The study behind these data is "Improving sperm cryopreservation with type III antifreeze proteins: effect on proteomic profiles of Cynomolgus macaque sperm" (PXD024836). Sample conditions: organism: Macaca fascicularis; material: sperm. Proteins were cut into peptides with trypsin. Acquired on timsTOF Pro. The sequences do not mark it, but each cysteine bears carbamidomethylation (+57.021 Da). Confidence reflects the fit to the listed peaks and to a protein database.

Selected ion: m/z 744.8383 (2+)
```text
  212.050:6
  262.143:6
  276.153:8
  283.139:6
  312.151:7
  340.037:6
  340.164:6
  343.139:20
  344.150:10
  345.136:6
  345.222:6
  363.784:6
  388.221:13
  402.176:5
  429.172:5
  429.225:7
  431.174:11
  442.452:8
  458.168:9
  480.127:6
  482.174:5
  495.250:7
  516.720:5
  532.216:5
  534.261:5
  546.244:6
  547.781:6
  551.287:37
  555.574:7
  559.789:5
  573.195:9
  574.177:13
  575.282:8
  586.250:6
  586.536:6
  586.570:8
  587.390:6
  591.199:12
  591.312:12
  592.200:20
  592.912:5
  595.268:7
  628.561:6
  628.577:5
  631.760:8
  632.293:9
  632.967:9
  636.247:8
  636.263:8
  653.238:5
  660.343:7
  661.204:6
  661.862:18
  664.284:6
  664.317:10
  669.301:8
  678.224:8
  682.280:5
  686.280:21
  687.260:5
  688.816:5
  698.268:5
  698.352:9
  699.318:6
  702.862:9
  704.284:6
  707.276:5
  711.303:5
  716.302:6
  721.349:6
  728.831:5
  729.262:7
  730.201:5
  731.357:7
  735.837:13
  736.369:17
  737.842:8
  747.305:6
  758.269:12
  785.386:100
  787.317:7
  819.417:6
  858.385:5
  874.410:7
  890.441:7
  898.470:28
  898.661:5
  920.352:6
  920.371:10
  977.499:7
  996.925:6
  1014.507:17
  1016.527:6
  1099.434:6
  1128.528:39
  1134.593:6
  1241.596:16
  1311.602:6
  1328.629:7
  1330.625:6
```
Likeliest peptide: CSIDDLSFYVNR [secure]
Precursor error: -6.3 ppm | Explained intensity: 39% | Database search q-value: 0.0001 | Precursor neutral mass: 1487.662 Da
Fragment assignments: b3-H2O+ = 343.139, y3+ = 388.221, int(SIDD) = 431.174, b4-H2O+ = 458.168, y4-NH3+ = 534.261, y4+ = 551.287, b5-H2O+ = 573.195, b5+ = 591.199, b6-H2O+ = 686.280, y5+ = 698.352, b6+ = 704.284, p-H2O++ = 735.837, y6+ = 785.386, y7+ = 898.470, b8-H2O+ = 920.371, y9+ = 1128.528, y10+ = 1241.596, y11-NH3+ = 1311.602, y11+ = 1328.629